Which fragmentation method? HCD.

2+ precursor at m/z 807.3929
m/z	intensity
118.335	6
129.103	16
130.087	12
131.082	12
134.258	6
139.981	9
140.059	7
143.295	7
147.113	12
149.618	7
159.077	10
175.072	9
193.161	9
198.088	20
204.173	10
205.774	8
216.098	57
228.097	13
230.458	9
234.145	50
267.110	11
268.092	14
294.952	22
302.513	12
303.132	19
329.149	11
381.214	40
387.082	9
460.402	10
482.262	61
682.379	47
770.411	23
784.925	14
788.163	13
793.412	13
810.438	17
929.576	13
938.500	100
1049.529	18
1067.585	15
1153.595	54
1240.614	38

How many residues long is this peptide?
16 residues long.

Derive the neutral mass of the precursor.
1612.771 Da [(m/z − 1.00728) × 2].

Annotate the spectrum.
y1+ 147.113; y2+ 234.145; y3+ 381.214; y4+ 482.262; y6+ 682.379; y7+ 810.438; y9+ 938.500; y11+ 1153.595; y12+ 1240.614; b2+ 159.077; y1-H2O+ 129.103; y1-NH3+ 130.087; y7-NH3+ 793.412; y10-NH3+ 1049.529; b3-H2O+ 228.097; a2+ 131.082; SS internal 175.072; SQ-H2O internal 198.088; SQ internal 216.098; SSQ internal 303.132

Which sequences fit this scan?
ASSQSSQGAQSLTFSK [99%]

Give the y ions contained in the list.
y1, y2, y3, y4, y6, y7, y9, y11 and y12.